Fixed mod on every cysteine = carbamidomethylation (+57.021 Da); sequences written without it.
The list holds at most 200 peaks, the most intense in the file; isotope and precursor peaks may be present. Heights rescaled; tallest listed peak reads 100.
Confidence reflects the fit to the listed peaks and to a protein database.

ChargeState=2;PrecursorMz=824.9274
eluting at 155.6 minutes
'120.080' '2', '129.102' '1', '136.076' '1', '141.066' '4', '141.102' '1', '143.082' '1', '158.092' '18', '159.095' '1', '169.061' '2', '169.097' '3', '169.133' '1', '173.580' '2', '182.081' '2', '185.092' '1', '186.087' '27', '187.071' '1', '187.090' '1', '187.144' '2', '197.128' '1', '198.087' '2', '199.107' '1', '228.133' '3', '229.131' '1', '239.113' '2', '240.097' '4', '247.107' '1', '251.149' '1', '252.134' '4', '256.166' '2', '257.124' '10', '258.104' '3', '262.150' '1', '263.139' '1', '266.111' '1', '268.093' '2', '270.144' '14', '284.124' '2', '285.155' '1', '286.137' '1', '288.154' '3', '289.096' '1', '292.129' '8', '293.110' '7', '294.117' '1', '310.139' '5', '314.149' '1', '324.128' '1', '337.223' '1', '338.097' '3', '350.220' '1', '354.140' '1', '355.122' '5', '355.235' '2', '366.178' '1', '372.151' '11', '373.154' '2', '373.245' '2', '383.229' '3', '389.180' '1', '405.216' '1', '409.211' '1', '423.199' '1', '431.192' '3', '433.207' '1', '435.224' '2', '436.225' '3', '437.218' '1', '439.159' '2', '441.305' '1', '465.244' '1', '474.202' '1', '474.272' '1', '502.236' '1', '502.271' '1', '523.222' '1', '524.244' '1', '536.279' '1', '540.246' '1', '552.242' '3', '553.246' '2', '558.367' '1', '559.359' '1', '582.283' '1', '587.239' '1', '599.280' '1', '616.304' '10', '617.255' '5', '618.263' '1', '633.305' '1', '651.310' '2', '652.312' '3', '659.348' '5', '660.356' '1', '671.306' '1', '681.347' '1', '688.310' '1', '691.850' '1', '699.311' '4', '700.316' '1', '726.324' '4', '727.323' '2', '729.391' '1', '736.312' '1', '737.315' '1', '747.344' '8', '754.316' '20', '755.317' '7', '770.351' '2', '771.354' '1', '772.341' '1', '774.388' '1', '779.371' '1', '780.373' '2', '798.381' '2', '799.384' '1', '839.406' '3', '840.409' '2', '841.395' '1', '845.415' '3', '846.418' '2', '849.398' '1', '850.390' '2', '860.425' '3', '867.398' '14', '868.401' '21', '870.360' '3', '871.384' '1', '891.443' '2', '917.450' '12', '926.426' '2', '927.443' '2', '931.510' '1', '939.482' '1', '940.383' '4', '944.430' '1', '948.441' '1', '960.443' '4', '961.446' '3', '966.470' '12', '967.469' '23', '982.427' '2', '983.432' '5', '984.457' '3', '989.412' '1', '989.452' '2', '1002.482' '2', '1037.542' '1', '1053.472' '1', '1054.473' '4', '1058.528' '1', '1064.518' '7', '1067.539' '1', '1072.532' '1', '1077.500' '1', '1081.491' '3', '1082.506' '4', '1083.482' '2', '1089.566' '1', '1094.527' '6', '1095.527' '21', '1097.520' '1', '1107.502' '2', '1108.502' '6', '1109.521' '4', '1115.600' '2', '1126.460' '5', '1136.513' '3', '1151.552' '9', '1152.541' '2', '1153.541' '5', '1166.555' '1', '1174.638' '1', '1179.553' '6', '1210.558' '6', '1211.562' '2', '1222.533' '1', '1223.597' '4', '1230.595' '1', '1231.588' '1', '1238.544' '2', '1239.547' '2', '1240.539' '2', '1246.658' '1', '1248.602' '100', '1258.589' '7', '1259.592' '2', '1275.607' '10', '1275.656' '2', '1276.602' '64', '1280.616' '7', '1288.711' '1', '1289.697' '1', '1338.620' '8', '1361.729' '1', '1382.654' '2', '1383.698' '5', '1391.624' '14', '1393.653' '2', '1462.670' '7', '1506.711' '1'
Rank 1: VSTIPSFGIMPQESR
Confidence in the match: 90%
Not ruled out: nothing close
PTMs: none
Calculated monoisotopic mass: 1647.8290 Da
Matched intensity: 26%
Cleavages seen: 9 of 14
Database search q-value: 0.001
Order not fixed by the main ion series: V1-T3, P11-E13, S14-R15
Peak annotations:
1248.602,y11
158.092,y1-NH3
270.144,b3-H2O
917.450,y8
616.304,y5
1151.552,y10
747.344,y6
292.129,int(SFG)
1064.518,y9
383.229,b4-H2O
860.425,y7
288.154,b3
169.097,b2-H2O
120.080,Imm-F
1231.588,y11-H2O M+1
1230.595,y11-H2O
262.150,y2
389.180,int(PSFG)
405.216,int(SFGI)
681.347,y12^2
599.280,y5-NH3
633.305,int(PSFGIM)
159.095,y1-NH3 M+1
524.244,y9-NH3^2

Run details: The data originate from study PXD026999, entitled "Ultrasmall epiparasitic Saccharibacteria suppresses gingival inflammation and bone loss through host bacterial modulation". Species of origin: Schaalia odontolytica. Cells grown 24 h in BHI; SDS boiling, freeze-thaw and washes to purify cell walls; mutanolysin release of cell wall proteins; FASP trypsin digestion; C18 cleanup; nanoLC-MS/MS on Orbitrap Fusion. Experimental condition: material: cell wall; medium: brain heart infusion (BHI) broth; time: 24 h growth; extract: mutanolysin-released cell wall proteins. Protease for the digest: trypsin. The data come from Orbitrap Fusion.